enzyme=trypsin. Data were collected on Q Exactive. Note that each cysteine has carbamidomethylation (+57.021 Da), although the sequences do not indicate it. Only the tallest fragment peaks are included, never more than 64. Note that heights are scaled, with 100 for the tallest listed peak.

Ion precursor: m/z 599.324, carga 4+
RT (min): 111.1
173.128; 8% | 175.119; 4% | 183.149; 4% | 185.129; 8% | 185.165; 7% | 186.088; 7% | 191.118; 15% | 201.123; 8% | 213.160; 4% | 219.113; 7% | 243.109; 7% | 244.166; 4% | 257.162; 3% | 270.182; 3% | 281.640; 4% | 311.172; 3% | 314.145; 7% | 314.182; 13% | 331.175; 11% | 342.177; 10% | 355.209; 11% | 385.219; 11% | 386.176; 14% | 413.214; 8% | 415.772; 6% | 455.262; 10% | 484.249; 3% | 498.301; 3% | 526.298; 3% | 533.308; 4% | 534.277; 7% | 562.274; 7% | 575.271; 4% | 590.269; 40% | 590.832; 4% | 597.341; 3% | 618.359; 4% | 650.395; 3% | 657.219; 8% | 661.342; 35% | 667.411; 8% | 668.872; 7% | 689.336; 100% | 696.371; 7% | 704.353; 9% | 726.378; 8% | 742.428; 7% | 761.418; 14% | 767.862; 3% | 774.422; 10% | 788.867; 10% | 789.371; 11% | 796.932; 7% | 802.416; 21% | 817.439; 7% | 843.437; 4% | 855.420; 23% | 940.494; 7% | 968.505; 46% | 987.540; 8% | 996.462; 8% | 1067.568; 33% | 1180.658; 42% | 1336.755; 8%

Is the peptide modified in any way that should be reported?
No modification to report.

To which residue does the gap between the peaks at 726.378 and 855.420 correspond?
The match is glutamate (E): gap 129.042, residue mass 129.043.

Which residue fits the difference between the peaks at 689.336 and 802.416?
Gap of 113.080 observed, consistent with residue mass 113.084 for leucine or isoleucine (L/I).

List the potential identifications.
NRDGFVIAGGAGVLVLEELEHAK (prob. 0.99)

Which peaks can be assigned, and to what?
185.129 internal IA; 185.165 internal VI-CO; 186.088 internal AGG; 201.123 y2-NH3; 213.160 internal VI; 243.109 internal GGAG; 270.182 internal GVL; 355.209 y3; 386.176 b3; 484.249 y4; 562.274 a5; 590.269 b5; 590.832 y10 2+; 597.341 y5; 661.342 a6; 668.872 y12 2+; 689.336 b6; 726.378 y6; 761.418 y15 2+; 774.422 a7; 796.932 y16 2+; 802.416 b7; 855.420 y7; 968.505 y8; 1067.568 y9; 1180.658 y10; 1336.755 y12

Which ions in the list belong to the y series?
y3, y4, y5, y6, y7, y8, y9, y10, y12, y15 and y16.